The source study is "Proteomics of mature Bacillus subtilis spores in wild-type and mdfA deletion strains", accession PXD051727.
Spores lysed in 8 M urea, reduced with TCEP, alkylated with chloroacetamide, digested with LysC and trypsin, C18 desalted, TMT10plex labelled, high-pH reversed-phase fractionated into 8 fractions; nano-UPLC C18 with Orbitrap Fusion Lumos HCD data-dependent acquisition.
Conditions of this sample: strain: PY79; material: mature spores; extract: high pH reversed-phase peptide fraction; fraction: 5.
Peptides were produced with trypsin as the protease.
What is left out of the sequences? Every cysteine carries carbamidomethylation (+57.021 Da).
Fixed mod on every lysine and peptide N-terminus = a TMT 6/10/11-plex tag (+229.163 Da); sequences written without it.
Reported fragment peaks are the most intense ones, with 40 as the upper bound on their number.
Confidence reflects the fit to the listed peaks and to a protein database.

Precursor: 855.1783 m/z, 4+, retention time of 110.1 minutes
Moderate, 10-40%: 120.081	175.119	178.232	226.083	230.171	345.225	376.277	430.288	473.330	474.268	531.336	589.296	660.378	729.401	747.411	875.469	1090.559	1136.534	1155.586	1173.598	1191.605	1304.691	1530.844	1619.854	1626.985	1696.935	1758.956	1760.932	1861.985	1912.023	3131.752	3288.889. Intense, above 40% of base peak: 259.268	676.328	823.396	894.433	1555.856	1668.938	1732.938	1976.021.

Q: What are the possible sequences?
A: SITESQNTTLM[Oxidation]M[Oxidation]IITNLENQAFSDELGR [0.90]

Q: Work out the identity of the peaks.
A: y7 = 823.396; y8 = 894.433; y6 = 676.328; b16-CH4SO = 1976.021; b4 = 660.378; whole tag = 230.171; y4 = 474.268; b14-CH4SO = 1760.932; immonium F = 120.081; y10 = 1136.534; b9-H2O = 1173.598; b6 = 875.469; b5 = 747.411; b8 = 1090.559; y5 = 589.296; y3 = 345.225; b3 = 531.336; b15-CH4SO = 1861.985; b9 = 1191.605; b10 = 1304.691; b2 = 430.288; y1 = 175.119; b5-H2O = 729.401

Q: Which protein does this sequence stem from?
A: Cortical fragment-lytic enzyme (sleL, P37531), residues 157 to 184 (not unique: other genes encoding it, 1).